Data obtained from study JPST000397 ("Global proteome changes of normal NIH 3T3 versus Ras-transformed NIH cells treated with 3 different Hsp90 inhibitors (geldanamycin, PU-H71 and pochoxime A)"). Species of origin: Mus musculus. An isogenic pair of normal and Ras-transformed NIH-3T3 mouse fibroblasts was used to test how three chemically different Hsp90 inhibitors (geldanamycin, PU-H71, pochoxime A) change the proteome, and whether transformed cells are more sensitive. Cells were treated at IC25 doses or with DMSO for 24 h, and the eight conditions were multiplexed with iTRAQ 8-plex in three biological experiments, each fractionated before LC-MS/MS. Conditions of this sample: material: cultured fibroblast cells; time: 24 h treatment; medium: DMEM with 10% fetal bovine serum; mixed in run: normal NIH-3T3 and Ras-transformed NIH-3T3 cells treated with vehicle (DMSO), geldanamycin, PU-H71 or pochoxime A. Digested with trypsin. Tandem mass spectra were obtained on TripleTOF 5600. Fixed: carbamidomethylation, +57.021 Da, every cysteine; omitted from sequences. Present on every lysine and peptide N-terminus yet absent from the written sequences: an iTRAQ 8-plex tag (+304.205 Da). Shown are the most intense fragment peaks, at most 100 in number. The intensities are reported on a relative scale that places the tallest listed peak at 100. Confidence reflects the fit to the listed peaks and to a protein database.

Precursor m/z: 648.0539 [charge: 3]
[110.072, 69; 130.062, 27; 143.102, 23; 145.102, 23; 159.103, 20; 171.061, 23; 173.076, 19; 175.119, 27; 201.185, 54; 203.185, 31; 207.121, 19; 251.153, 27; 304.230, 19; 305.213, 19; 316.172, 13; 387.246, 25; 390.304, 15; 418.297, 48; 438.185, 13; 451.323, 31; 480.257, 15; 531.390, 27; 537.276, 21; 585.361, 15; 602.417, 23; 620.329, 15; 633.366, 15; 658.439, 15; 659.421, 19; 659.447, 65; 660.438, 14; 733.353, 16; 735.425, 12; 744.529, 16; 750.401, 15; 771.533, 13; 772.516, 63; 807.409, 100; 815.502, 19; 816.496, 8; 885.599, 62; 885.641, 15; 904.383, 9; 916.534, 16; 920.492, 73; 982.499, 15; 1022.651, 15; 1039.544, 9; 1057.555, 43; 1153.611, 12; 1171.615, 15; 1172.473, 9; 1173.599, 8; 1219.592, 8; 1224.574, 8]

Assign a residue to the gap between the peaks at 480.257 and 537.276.
The spacing comes out at 57.019. That corresponds to glycine (G), residue mass 57.021.

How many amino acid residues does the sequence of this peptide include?
Number of residues: 16.

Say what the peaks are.
175.119 y1+ | 480.257 y4+ | 537.276 y5+ | 750.401 y7+ | 807.409 y8+ | 920.492 y9+ | 1057.555 y10+ | 418.297 b1+ | 531.390 b2+ | 602.417 b3+ | 659.447 b4+ | 772.516 b5+ | 885.599 b6+ | 1022.651 b7+ | 733.353 y7-NH3+ | 1039.544 y10-H2O+ | 1153.611 y11-NH3+ | 633.366 y12-H2O++ | 390.304 a1+ | 744.529 a5+ | 110.072 H immonium | 305.213 whole tag

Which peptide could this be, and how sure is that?
ILAGILHLGNVGFASR (near certain)

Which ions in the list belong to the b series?
b1, b2, b3, b4, b5, b6 and b7.